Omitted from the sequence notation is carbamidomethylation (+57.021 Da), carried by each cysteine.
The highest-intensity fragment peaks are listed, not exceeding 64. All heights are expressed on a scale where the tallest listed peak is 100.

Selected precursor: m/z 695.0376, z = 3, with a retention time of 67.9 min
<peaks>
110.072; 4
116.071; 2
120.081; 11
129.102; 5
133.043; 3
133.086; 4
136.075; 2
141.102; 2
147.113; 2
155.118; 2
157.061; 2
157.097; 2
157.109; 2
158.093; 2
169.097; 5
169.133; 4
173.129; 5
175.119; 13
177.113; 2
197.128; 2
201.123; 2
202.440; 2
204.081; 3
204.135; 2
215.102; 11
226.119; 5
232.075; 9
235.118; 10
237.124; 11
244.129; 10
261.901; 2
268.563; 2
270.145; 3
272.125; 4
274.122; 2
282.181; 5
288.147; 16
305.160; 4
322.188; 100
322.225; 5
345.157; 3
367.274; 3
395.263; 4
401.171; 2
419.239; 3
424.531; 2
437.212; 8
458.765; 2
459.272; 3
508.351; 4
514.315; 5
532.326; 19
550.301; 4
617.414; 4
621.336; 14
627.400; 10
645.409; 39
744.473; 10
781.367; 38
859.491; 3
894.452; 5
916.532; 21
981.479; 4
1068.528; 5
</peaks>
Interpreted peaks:
322.19,y(2)
645.41,b(6)
781.37,y(6)
916.53,b(9)
532.33,b(5)
288.15,b(3)-H2O
621.34,y(5)
175.12,y(1)
215.10,int(VD)
120.08,immonium F
235.12,b(2)
744.47,b(7)
627.40,b(6)-H2O
244.13,int(GVS)
232.08,int(CA)
437.21,y(3)
173.13,int(SI-CO)
169.10,int(PA)
282.18,int(PAL)
129.10,int(GV-CO)
894.45,y(7)
514.32,b(5)-H2O
226.12,int(GVS-H2O)
1068.53,y(9)
550.30,y(4)
272.13,int(VDG)
395.26,int(PALL)
617.41,a(6)
110.07,immonium H
981.48,y(8)
305.16,y(2)-NH3
508.35,int(PALLL)
133.04,immonium C(cam)
345.16,int(ICA)
204.08,int(CA-CO)
419.24,b(4)
859.49,b(8)
158.09,y(1)-NH3
458.77,b(9)++
274.12,int(IC)
141.10,int(PA-CO)
201.12,int(SI)
157.10,int(GV)
157.11,y(1)-H2O
Likeliest peptide: HPALLLVDGVSSICALDFR, very strong, 99%
Modifications: only the fixed ones
Molecular formula: C93H151N25O27S
Calculated monoisotopic mass: 2082.0932 Da
Error: -1.1 ppm
Intensity explained: 88%
Backbone bonds with an ion: 16 of 18
Observed mass: 2082.091 Da
Order not fixed by the main ion series: H1-P2, A3-L4

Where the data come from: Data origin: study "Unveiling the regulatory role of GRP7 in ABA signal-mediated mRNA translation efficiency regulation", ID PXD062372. Species sampled: Arabidopsis thaliana. Recorded for this sample: material: seedlings, 3 days old; strain: Col-0; genotype: pACTIN2::FLAG-eL18y transgenic; extract: anti-FLAG immunoprecipitate; method: in-gel digest, nanoLC-MS/MS Q Exactive. Proteolytic enzyme: trypsin. Fragmentation mode: HCD.